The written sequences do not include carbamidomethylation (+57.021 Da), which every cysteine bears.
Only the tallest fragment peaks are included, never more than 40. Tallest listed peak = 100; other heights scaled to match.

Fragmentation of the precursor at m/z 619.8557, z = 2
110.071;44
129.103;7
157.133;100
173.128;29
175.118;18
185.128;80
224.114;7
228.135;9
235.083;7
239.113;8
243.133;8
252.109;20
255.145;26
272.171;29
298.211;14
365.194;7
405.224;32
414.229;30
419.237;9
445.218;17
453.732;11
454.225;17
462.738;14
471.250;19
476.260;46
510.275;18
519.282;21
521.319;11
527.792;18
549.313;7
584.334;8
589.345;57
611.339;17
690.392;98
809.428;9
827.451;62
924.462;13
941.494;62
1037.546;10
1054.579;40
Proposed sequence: AILNHTLGFPR [99%]
Modifications: none
Formula: C57H91N17O14
Theoretical neutral mass: 1237.6931 Da
Precursor error: +3.0 ppm
Intensity explained: 88%
Cleavages seen: 10 of 10
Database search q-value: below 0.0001
Peak labels:
| m/z | ion |
|---|---|
| 110.071 | immonium H |
| 157.133 | a2 |
| 175.118 | y1 |
| 185.128 | b2 |
| 224.114 | internal NH-CO |
| 228.135 | internal LN |
| 239.113 | internal HT |
| 252.109 | internal NH |
| 255.145 | y2-NH3 |
| 272.171 | y2 |
| 298.211 | b3 |
| 365.194 | internal LNH |
| 405.224 | y7-H2O^2 |
| 414.229 | y7^2 |
| 419.237 | y3 |
| 462.738 | y8-NH3^2 |
| 471.250 | y8^2 |
| 476.260 | y4 |
| 519.282 | y9-NH3^2 |
| 521.319 | a5 |
| 527.792 | y9^2 |
| 549.313 | b5 |
| 584.334 | y10^2 |
| 589.345 | y5 |
| 611.339 | p-NH3^2 |
| 690.392 | y6 |
| 827.451 | y7 |
| 924.462 | y8-NH3 |
| 941.494 | y8 |
| 1037.546 | y9-NH3 |
| 1054.579 | y9 |

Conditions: Protease used: trypsin. Spectra from Q Exactive, fragmentation method HCD.